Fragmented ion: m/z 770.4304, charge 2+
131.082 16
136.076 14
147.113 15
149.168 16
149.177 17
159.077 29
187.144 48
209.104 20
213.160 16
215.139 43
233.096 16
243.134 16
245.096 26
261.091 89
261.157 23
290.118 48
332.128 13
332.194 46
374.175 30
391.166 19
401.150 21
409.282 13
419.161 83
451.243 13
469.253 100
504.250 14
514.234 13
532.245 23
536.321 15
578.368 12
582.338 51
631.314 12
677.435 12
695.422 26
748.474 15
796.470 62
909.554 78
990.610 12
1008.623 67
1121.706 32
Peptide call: SAMEIVLTILHAGGK - near certain
Modifications: none | Formula: C68H118N18O20S | Bond coverage: 12 of 14 | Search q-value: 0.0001 | Protein match: DNA gyrase subunit B (gyrB, D5RE78) | Organism: Fusobacterium nucleatum | Measured neutral mass: 1538.846 Da | Order not fixed by the main ion series: S1-A2
Labelled peaks:
y5 469.253
internal ME 261.091
b4 419.161
y9 909.554
y10 1008.623
y8 796.470
y6 582.338
internal LT-CO 187.144
b3 290.118
y4 332.194
internal LT 215.139
y11 1121.706
internal MEI 374.175
b2 159.077
y7 695.422
y3 261.157
b5 532.245
b4-H2O 401.150
internal HA 209.104
a4 391.166
internal ME-CO 233.096
internal EI 243.134
internal IV 213.160
a2 131.082
y1 147.113
a5 504.250
b5-H2O 514.234
internal AME 332.128
y10-H2O 990.610
b6 631.314

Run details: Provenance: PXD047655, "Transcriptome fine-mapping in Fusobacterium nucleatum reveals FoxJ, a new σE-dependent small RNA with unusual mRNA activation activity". The sample is from Fusobacterium nucleatum subsp. nucleatum ATCC 23726. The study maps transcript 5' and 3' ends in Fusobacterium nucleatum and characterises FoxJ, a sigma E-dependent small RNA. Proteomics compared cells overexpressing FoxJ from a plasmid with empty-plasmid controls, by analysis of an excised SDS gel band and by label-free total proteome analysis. Experimental condition: strain: ATCC 23726; material: cells; genome: NZ_CP028109.1. The enzyme used for digestion was trypsin. The peptide ions were fragmented by HCD; the mass spectrometer was Orbitrap Fusion.